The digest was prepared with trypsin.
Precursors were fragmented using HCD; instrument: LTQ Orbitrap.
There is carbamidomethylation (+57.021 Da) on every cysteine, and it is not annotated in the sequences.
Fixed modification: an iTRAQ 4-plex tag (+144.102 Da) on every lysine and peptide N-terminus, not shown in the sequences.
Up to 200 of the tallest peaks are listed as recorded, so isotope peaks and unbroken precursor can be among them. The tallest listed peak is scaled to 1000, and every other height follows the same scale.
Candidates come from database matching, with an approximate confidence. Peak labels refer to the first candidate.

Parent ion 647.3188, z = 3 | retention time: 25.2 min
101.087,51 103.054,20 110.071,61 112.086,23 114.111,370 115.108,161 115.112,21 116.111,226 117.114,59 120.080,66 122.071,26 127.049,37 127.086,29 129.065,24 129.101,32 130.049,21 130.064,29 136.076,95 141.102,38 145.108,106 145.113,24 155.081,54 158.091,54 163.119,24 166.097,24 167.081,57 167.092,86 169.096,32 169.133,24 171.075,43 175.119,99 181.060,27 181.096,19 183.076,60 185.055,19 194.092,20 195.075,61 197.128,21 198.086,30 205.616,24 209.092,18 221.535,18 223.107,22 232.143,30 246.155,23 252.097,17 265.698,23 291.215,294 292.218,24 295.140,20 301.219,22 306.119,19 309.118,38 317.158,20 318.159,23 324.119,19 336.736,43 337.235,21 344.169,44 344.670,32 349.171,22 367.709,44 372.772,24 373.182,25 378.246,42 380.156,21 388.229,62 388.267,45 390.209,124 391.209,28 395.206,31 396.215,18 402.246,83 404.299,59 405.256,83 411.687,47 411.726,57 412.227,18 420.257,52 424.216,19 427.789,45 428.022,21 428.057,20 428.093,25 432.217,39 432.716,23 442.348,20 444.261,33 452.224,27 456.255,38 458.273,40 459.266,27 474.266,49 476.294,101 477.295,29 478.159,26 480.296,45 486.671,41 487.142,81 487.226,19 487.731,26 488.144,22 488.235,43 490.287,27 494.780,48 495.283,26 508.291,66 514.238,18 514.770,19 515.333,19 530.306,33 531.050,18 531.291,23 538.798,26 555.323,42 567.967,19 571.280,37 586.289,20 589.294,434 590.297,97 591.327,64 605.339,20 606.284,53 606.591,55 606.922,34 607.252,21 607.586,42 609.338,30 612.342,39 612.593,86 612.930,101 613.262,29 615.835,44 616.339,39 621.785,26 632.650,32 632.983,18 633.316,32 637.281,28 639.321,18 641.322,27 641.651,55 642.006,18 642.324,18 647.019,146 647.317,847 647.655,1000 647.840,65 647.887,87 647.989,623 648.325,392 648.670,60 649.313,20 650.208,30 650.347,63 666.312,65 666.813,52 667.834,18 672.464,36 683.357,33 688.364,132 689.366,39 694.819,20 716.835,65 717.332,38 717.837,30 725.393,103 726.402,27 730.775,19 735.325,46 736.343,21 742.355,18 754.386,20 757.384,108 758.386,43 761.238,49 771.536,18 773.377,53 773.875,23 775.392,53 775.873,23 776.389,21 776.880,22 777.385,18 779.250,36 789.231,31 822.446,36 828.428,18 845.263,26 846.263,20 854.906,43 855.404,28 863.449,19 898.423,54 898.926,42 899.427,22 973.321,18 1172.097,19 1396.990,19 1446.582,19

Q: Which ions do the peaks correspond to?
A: 175.119 [y1] | 390.209 [y3] | 606.284 [y5] | 735.325 [y6] | 666.312 [y11^2] | 716.835 [y12^2] | 773.377 [y13^2] | 854.906 [y14^2] | 232.143 [b1] | 395.206 [b2] | 508.291 [b3] | 609.338 [b4] | 538.798 [b8^2] | 667.834 [b10^2] | 775.873 [b12^2] | 158.091 [y1-17] | 373.182 [y3-17] | 591.327 [b4-18] | 480.296 [a3] | 641.322 [prec-18^3] | 641.651 [prec-17^3] | 647.317 [prec^3] | 112.086 [Imm-R-17] | 136.076 [Imm-Y] | 145.108 [cleaved tag] | 114.111 [tag reporter] | 115.108 [tag reporter] | 115.112 [tag reporter] | 116.111 [tag reporter] | 117.114 [tag reporter] | 391.209 [y3+i] | 647.655 [prec^3+i] | 647.989 [prec^3+2i] | 648.325 [prec^3+3i] | 666.813 [y11^2+i] | 717.332 [y12^2+i] | 717.837 [y12^2+2i] | 773.875 [y13^2+i] | 855.404 [y14^2+i]

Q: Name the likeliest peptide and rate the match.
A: SYLTPVRDEESESQR
Chance of being right: 99%